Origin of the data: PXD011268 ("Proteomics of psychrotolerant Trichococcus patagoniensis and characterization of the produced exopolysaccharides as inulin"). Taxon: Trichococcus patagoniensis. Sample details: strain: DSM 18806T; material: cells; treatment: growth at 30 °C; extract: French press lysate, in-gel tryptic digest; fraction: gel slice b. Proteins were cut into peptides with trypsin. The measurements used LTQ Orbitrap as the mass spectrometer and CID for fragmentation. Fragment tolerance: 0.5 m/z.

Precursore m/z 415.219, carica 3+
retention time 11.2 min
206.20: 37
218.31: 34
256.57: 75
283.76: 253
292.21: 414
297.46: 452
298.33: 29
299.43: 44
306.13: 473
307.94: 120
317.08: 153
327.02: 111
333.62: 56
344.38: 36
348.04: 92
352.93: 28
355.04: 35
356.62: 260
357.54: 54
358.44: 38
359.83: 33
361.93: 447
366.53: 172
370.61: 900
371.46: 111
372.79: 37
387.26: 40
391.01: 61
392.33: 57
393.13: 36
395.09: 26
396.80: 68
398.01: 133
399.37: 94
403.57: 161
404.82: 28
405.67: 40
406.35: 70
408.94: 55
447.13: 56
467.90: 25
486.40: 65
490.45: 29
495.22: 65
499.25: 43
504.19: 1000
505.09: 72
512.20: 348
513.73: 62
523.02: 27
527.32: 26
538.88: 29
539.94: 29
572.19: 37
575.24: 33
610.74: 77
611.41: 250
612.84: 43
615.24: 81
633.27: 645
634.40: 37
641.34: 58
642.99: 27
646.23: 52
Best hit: ARGINVEGNDAK
Conf.: 99%
Other candidates: none
Formula: C50H86N18O19; Monoisotopic mass: 1242.6317 Da; Matched intensity: 51%; Bonds covered: 5 of 11; Protein: Glutamate synthase (NADH) small subunit (C8U37_10540, A0A2T5IMU9); Protein positions: 249-260; Organism: Trichococcus patagoniensis; Neutral mass: 1242.635 Da; Order not shown by the fragments: A1-I4, N9-K12
Fragment assignments:
504.19  y5
633.27  y6 +E
317.08  y6 2+
366.53  y7 2+ +V
398.01  b4
512.20  b5 +N
611.41  b6 +V
306.13  b6 2+
370.61  b7 2+ +E
399.37  b8 2+ +G
615.24  y6-H2O
505.09  y5 M+1
634.40  y6 M+1